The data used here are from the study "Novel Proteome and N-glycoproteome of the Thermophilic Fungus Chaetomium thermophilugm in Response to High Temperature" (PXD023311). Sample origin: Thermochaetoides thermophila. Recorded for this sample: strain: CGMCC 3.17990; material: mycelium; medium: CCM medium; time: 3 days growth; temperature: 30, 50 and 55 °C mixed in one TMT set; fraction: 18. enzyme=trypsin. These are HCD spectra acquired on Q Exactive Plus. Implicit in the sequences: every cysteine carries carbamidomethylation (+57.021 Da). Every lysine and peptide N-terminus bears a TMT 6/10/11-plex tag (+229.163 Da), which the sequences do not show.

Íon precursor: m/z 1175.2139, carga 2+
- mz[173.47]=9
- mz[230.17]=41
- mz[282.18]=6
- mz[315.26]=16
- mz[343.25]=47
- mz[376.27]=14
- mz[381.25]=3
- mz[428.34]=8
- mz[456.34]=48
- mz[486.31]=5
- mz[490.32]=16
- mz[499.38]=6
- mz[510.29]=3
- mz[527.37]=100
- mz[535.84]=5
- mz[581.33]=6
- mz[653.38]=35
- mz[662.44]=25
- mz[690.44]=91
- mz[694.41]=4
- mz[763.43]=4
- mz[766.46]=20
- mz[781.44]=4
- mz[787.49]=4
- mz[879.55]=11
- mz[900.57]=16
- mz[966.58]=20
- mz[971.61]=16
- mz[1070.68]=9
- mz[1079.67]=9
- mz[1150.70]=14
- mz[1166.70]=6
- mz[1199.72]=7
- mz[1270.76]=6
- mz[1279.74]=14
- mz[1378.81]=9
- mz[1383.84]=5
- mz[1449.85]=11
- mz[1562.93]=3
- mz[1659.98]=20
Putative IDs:
#1 LIAYPIAVEALSLIYNK (prob. 0.99)
Modified residues: only the fixed ones; Molecular formula: C107[13C]8H187N21[15N]2O28; Theoretical neutral mass: 2348.4125 Da; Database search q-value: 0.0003; Protein: Maltose/maltodextrin-binding periplasmic protein (malE, P0AEX9); Species: Escherichia coli; Observed mass: 2348.413 Da
Matched peaks: 230.17 intact tag, 282.18 internal PIA, 315.26 a1, 343.25 b1, 376.27 y1, 381.25 internal PIAV, 428.34 a2, 456.34 b2, 490.32 y2, 499.38 a3, 510.29 internal PIAVE, 527.37 b3, 581.33 internal PIAVEA, 653.38 y3, 662.44 a4, 690.44 b4, 766.46 y4, 787.49 b5, 879.55 y5, 900.57 b6, 966.58 y6, 971.61 b7, 1070.68 b8, 1079.67 y7, 1150.70 y8, 1166.70 parent-17(2+), 1199.72 b9, 1270.76 b10, 1279.74 y9, 1378.81 y10, 1383.84 b11, 1449.85 y11, 1562.93 y12, 1659.98 y13